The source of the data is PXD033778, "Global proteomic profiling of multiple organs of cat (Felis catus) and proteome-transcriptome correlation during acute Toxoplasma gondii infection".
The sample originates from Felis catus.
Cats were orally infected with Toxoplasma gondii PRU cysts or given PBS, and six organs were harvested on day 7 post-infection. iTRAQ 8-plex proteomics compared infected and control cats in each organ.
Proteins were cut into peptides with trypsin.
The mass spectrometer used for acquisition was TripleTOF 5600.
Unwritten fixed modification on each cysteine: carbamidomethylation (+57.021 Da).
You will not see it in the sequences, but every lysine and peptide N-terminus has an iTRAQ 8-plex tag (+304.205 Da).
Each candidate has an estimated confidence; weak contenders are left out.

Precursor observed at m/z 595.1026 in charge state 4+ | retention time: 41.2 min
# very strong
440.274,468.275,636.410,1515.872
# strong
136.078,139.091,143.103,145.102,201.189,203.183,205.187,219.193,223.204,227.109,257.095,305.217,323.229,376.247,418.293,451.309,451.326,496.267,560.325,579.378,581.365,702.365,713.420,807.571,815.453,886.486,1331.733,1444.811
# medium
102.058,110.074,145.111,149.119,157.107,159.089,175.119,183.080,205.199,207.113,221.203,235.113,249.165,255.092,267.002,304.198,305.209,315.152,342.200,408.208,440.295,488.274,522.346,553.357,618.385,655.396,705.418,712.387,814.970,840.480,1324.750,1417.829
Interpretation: ALESPERPFLAILGGAK 0.99
PTMs: only the fixed ones
Molecular formula: C95[13C]14H181N27[15N]2O29
Precursor error: -7.5 ppm
Share of listed intensity explained: 24%
Protein: Phosphoglycerate kinase (PGK1, A0ABI7VS88)
Organism: Felis catus
Observed mass: 2376.381 Da
Labelled peaks:
y_1 451.326
y_2 522.346
y_3 579.378
y_4 636.410
b_1 376.247
b_3 618.385
b_4 705.418
b_9 1331.733
b_10 1444.811
b_11 1515.872
b_12^2+ 814.970